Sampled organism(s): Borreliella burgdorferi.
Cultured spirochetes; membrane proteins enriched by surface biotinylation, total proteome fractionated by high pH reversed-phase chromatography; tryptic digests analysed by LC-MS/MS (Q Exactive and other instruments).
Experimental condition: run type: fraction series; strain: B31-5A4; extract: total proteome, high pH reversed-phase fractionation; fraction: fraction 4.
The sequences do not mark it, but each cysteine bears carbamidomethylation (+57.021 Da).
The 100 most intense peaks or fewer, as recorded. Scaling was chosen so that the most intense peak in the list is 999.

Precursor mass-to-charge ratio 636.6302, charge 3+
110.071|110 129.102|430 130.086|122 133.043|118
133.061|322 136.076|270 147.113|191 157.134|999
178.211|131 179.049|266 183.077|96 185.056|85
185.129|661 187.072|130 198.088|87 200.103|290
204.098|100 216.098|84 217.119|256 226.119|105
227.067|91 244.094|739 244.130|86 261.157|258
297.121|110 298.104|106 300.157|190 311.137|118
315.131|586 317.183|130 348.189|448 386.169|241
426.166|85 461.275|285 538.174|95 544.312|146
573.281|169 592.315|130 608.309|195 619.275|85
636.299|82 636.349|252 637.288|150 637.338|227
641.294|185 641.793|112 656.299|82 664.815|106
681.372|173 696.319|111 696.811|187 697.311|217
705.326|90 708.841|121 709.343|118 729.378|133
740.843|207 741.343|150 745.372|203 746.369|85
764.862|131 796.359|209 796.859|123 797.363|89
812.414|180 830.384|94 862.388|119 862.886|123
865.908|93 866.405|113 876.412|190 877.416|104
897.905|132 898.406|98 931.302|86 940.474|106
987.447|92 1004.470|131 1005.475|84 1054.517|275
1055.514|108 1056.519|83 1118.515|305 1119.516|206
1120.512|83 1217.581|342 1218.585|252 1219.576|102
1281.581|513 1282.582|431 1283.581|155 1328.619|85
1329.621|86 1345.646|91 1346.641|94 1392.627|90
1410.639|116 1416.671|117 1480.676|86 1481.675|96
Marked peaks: 147.113 = y1+ +K | 261.157 = y2+ +N | 348.189 = y3+ +S | 461.275 = y4+ +L | 608.309 = y5+ +M(+15.99) | 745.372 = y6+ +H | 876.412 = y7+ +M | 1004.470 = y8+ +Q | 1118.515 = y9+ +N | 1281.581 = y10+ +Y | 641.294 = y10++ | 705.326 = y11++ +Q | 1480.676 = y12+ +A | 740.843 = y12++ | 862.388 = y14++ +DQ | 897.905 = y15++ +A | 185.129 = b2+ +IA | 300.157 = b3+ +D | 129.102 = y1-H2O+ | 130.086 = y1-NH3+ | 244.130 = y2-NH3+ | 544.312 = y5-CH4SO+ | 681.372 = y6-CH4SO+ | 812.414 = y7-CH4SO+ | 940.474 = y8-CH4SO+ | 987.447 = y8-NH3+ | 1054.517 = y9-CH4SO+ | 1217.581 = y10-CH4SO+ | 1345.646 = y11-CH4SO+ | 1392.627 = y11-NH3+ | 696.319 = y11-H2O++ | 696.811 = y11-NH3++ | 1416.671 = y12-CH4SO+ | 708.841 = y12-CH4SO++ | 796.359 = y13-NH3++ | 830.384 = y14-CH4SO++ | 865.908 = y15-CH4SO++ | 157.134 = a2+ | 187.072 = internal AD | 200.103 = internal QA | 216.098 = internal DQ-CO | 244.094 = internal DQ | 315.131 = internal ADQ | 386.169 = internal ADQA | 110.071 = imm. H | 136.076 = imm. Y | 641.793 = y10++ iso1 | 697.311 = y11-NH3++ iso1 | 709.343 = y12-CH4SO++ iso1 | 741.343 = y12++ iso1 | 746.369 = y6+ iso1 | 796.859 = y13-NH3++ iso1 | 797.363 = y13-NH3++ iso2 | 862.886 = y14++ iso1 | 866.405 = y15-CH4SO++ iso1 | 877.416 = y7+ iso1 | 898.406 = y15++ iso1 | 1005.475 = y8+ iso1 | 1055.514 = y9-CH4SO+ iso1 | 1056.519 = y9-CH4SO+ iso2 | 1119.516 = y9+ iso1 | 1120.512 = y9+ iso2 | 1218.585 = y10-CH4SO+ iso1 | 1219.576 = y10-CH4SO+ iso2 | 1282.582 = y10+ iso1 | 1283.581 = y10+ iso2 | 1346.641 = y11-CH4SO+ iso1 | 1481.675 = y12+ iso1
Sequence: IADQAQYNQMHM(+15.99)LSNK
Certainty: weak
Alternative assignments: IADQAQYNQM(+15.99)HMLSNK - weak